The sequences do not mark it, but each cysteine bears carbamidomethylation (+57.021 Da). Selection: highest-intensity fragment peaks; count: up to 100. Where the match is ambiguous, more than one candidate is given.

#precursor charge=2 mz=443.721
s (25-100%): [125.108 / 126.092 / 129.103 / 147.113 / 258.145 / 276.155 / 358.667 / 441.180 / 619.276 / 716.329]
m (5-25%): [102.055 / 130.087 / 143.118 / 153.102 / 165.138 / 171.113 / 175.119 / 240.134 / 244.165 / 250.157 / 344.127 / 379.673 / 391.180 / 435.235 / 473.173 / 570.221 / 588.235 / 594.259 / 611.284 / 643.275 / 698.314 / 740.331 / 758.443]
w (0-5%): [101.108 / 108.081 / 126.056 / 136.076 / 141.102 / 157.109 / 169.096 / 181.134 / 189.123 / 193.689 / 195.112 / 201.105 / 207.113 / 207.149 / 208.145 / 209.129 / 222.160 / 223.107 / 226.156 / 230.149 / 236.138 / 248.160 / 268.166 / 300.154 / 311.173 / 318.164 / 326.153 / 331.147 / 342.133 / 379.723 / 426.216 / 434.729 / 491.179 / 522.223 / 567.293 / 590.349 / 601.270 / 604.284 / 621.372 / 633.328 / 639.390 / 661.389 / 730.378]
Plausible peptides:
1. [+42.0106]-KPPMDEK [0.90]
PTMs: acetylation on the N-terminus
Molecular formula: C38H63N9O13S
Explained intensity: 64%
Backbone bonds with an ion: 6 of 6
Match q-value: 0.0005
Neutral mass: 885.427 Da
Fragment annotation:
m/z 101.11: Imm-K
m/z 102.06: Imm-E
m/z 129.10: y1-H2O
m/z 130.09: y1-NH3
m/z 143.12: a1
m/z 147.11: y1
m/z 171.11: b1
m/z 195.11: int. PP
m/z 250.16: b2-H2O
m/z 258.15: y2-H2O
m/z 268.17: b2
m/z 276.16: y2
m/z 326.15: int. PPM
m/z 344.13: int. PMD
m/z 358.67: y6 2+
m/z 391.18: y3
m/z 441.18: int. PPMD
m/z 473.17: int. PMDE
m/z 522.22: y4
m/z 570.22: int. PPMDE
m/z 594.26: b5-NH3
m/z 601.27: y5-H2O
m/z 611.28: b5
m/z 619.28: y5
m/z 698.31: y6-H2O
m/z 716.33: y6
m/z 740.33: b6

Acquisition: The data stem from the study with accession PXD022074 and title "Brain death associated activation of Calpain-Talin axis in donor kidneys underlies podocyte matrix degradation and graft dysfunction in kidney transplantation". The biological source of the sample is Homo sapiens. Conditions of this sample: run type: fraction series; material: kidney cortex biopsy, pooled; fraction: gel slice 19. Digest: trypsin. Tandem mass spectra were obtained on Q Exactive HF.